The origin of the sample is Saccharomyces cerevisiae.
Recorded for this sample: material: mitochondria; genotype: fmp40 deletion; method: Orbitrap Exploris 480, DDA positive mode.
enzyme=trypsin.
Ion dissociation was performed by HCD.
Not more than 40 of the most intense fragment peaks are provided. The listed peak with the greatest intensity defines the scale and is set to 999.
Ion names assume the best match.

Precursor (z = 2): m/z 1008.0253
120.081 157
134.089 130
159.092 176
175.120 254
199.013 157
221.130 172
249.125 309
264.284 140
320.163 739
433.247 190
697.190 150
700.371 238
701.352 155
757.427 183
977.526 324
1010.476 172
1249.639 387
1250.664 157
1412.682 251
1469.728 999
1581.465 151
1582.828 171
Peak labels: {"175.120": "y1", "757.427": "y7", "977.526": "y9", "1249.639": "y12", "1469.728": "y14", "249.125": "b2", "320.163": "b3", "433.247": "b4", "221.130": "a2", "120.081": "immonium F"}
Sequence: TFALIGYGSQGYGQGLNLR
P(correct): 99%
Calculated monoisotopic mass: 2014.0272 Da
Matched intensity: 64%
Protein: Ketol-acid reductoisomerase, mitochondrial (ILV5, P06168)
Protein positions: 79-97
Species: Saccharomyces cerevisiae
Specificity: one end was not made by the enzyme
Stretches of unproven order: T1-F2, G6-Y7, G8-Q10, G11-Y12, G13-L18